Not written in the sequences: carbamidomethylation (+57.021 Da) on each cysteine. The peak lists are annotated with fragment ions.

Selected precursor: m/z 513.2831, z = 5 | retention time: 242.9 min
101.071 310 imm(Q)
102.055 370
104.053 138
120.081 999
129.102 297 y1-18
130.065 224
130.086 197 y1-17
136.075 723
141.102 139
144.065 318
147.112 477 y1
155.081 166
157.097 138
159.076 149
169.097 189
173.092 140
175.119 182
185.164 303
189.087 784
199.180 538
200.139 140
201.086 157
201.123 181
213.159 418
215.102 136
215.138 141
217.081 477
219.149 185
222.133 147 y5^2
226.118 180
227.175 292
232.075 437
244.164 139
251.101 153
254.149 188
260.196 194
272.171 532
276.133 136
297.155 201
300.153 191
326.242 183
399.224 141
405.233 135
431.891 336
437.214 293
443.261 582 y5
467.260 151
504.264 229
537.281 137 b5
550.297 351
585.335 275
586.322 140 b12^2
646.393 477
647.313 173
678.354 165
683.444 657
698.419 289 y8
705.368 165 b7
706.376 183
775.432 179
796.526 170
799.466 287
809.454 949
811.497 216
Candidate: AQHLSPAPGLAQPAAPAQASAAIPAAGK (toss-up, 60%)
Neutral mass: 2561.379 Da

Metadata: Biological source: Homo sapiens. Recorded for this sample: material: primary fallopian tube epithelial cells. Enzyme used for proteolysis: trypsin. Frag. method: HCD.